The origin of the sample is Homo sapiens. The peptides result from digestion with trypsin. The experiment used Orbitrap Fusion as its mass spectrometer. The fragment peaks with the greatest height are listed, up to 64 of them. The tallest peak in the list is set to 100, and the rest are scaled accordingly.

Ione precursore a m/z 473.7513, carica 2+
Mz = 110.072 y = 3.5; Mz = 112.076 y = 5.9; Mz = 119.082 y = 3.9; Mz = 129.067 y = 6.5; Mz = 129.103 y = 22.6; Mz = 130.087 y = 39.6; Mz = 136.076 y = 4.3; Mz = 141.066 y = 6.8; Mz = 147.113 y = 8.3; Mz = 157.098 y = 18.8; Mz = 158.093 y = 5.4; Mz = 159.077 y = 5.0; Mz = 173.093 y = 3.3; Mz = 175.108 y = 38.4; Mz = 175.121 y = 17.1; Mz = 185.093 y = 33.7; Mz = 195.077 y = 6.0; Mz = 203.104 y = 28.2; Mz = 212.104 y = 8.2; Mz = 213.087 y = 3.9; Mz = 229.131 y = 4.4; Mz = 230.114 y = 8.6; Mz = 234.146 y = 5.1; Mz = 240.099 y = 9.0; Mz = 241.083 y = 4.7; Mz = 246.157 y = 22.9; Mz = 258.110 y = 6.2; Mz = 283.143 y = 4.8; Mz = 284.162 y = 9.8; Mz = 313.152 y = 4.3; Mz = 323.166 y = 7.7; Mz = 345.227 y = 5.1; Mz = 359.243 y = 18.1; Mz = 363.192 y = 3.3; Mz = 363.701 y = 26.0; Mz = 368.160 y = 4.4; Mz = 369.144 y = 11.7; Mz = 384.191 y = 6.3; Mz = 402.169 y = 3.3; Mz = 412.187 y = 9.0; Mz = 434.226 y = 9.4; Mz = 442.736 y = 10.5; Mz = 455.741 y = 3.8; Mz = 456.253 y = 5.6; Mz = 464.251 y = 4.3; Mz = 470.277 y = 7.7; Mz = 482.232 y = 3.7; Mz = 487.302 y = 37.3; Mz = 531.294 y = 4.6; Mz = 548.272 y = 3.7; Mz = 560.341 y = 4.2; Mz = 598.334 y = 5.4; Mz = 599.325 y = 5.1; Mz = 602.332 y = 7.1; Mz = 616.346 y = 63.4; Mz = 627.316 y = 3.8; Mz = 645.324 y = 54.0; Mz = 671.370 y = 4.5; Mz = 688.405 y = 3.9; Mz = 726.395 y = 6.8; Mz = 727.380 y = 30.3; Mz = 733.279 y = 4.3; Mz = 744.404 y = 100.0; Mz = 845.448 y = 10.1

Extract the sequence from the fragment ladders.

The precursor, m/z 473.7513 with charge state 2+, has neutral mass 945.488 Da.

y series (read from the C-terminus; start 19.018, water plus a proton):
y1 175.121: +156.103 = R
y2 246.157: +71.036 = A
y3 359.243: +113.086 = L/I
y4 487.302: +128.059 = Q
y5 616.346: +129.044 = E
y6 744.404: +128.058 = Q
y7 845.448: +101.044 = T
MH+ exceeds the last y ion by 101.05, corresponding to T

Match: TTQEQLAR, calculated mass 945.488 Da. Note that the steps do not separate L from I.

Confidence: almost certain
Fragment assignments:
* 158.093 = y1-NH3+
* 175.108 = a2+
* 175.121 = y1+
* 185.093 = b2-H2O+
* 203.104 = b2+
* 212.104 = internal TQ-H2O
* 229.131 = y2-NH3+
* 230.114 = internal TQ
* 240.099 = internal QE-H2O
* 246.157 = y2+
* 258.110 = internal QE
* 313.152 = b3-H2O+
* 359.243 = y3+
* 363.701 = y6-H2O++
* 470.277 = y4-NH3+
* 487.302 = y4+
* 598.334 = y5-H2O+
* 616.346 = y5+
* 726.395 = y6-H2O+
* 727.380 = y6-NH3+
* 744.404 = y6+
* 845.448 = y7+